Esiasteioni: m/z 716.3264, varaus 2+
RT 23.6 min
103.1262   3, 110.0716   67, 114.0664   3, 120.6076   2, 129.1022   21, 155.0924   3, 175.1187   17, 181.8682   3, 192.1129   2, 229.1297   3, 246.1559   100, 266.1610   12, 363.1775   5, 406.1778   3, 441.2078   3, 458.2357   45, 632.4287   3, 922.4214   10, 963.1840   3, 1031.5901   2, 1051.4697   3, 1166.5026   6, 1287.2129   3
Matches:
1. HKDESVYDPDAR, 99%
Modified residues: none
Calculated mass: 1430.6426 Da
Bond coverage: 6 of 11
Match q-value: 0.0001
Taxon: Saccharomyces cerevisiae
Precursor neutral mass: 1430.638 Da
Residues whose order the peaks leave open: H1-K2, S5-D8, P9-D10
Labelled peaks:
110.0716 → imm H
175.1187 → y1
229.1297 → y2-NH3
246.1559 → y2
266.1610 → b2
363.1775 → b3-H2O
441.2078 → y4-NH3
458.2357 → y4
922.4214 → y8
1051.4697 → y9
1166.5026 → y10

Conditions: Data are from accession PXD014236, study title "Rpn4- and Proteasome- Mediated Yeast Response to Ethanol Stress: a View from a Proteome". In terms of species, the sample is from Saccharomyces cerevisiae. Sample details: medium: YPD. Cleaved with trypsin. MS used: Q Exactive HF.